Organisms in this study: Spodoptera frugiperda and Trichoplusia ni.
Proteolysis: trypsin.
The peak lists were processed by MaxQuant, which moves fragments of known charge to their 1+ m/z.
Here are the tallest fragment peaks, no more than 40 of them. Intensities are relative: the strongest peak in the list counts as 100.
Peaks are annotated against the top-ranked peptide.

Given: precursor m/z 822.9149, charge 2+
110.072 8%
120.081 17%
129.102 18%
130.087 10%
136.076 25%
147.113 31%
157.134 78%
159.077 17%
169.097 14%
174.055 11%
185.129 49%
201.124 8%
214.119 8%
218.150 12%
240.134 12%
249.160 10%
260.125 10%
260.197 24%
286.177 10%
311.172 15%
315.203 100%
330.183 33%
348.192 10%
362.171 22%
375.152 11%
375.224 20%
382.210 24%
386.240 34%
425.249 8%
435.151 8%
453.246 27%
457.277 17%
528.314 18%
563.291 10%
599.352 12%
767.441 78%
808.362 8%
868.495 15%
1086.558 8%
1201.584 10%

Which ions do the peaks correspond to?
y1 +K = 147.113, y2 +A = 218.150, y3 +P = 315.203, y4 +A = 386.240, y5 +A = 457.277, y6 +A = 528.314, y7 +A = 599.352, y9 +PA = 767.441, y10 +T = 868.495, y11 +W(diox) = 1086.558, y12 +D = 1201.584, b2 +AI = 185.129, b3 +T = 286.177, y1-H2O = 129.102, y1-NH3 = 130.087, y2-NH3 = 201.124, a2 = 157.134, internal TG = 159.077, internal PA = 169.097, internal AAA = 214.119, internal PAA = 240.134, internal TGT = 260.125, internal PAAA = 311.172, internal TGTD = 375.152, internal PAAAA = 382.210, internal TDW(diox) = 435.151, internal PAAAAA = 453.246

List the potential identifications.
- AITGTDW(diox)TPAAAAAPAK [90%]

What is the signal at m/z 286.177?
The peak at m/z 286.177 belongs to b3, i.e. the first 3 residues (AIT), charge 1+.